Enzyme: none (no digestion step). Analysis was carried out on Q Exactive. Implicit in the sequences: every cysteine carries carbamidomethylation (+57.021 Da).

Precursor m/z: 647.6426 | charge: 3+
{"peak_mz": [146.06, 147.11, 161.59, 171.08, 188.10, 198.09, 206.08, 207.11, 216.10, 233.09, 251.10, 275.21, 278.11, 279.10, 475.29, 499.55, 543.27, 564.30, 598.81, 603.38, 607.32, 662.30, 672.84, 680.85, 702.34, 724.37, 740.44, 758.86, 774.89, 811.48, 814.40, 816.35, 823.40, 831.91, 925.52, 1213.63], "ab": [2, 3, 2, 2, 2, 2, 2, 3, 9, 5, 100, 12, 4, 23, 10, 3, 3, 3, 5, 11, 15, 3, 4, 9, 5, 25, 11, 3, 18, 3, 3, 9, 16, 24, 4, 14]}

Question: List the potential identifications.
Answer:
1. DYNTSFSNSNAHKAEKK - firm

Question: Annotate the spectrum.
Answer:
| m/z | ion |
|---|---|
| 147.11 | y1+ |
| 188.10 | int(NT-CO) |
| 198.09 | int(NT-H2O) |
| 216.10 | int(NT) |
| 251.10 | a2+ |
| 275.21 | y2+ |
| 278.11 | int(YN) |
| 279.10 | b2+ |
| 475.29 | y4+ |
| 598.81 | y11-NH3++ |
| 603.38 | y5+ |
| 607.32 | y11++ |
| 680.85 | y12++ |
| 724.37 | y13++ |
| 740.44 | y6+ |
| 774.89 | y14++ |
| 811.48 | y7+ |
| 823.40 | y15-NH3++ |
| 831.91 | y15++ |
| 925.52 | y8+ |
| 1213.63 | y11+ |

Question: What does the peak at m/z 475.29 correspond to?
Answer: What appears at m/z 475.29 is y4+, namely the last 4 residues (AEKK), charge 1+.

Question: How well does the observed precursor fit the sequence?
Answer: Theory gives m/z 647.6414; the error is then +1.8 ppm.

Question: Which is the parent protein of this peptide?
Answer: Semaphorin-6D (Sema6d, Q76KF0, Mus musculus), residues 836 to 852.